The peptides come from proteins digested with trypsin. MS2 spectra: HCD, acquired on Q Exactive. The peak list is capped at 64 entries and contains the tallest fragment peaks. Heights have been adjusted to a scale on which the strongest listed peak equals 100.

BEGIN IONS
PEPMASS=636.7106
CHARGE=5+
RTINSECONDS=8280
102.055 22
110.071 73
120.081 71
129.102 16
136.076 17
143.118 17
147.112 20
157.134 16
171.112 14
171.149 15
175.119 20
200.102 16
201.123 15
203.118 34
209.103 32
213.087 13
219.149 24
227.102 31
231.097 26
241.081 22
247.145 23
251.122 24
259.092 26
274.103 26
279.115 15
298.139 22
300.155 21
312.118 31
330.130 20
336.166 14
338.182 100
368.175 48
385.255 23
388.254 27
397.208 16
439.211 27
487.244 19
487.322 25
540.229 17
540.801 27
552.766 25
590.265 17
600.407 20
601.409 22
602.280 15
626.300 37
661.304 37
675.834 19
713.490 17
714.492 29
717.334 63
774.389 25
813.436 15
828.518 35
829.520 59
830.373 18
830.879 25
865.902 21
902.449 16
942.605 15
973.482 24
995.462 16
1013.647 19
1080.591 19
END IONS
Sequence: MVHAPIFHVNGDDPEAVVFMAQLAHDYR 0.99
Chemical formula: C143H211N39O40S2
Mass error: +1.5 ppm
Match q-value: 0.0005
Residues whose order the peaks leave open: M1-H3, P5-D13, P14-A16, H25-D26
Annotated peaks: [(175.119, "y1"), (338.182, "y2"), (590.265, "y4"), (661.304, "y5"), (774.389, "y6"), (902.449, "y7"), (973.482, "y8"), (487.244, "y8(2+)"), (552.766, "y9(2+)"), (626.300, "y10(2+)"), (675.834, "y11(2+)"), (368.175, "b3"), (439.211, "b4"), (717.334, "b13(2+)"), (865.902, "b16(2+)"), (203.118, "a2"), (143.118, "int(AV-28)"), (171.112, "int(AV)"), (200.102, "int(AQ)"), (209.103, "int(HA)"), (213.087, "int(DP)"), (219.149, "int(VF-28)"), (227.102, "int(PE)"), (247.145, "int(VF)"), (251.122, "int(FM-28)"), (279.115, "int(FM)"), (298.139, "int(PEA)"), (300.155, "int(EAV)"), (397.208, "int(PEAV)"), (102.055, "imm(E)"), (110.071, "imm(H)"), (120.081, "imm(F)"), (136.076, "imm(Y)")]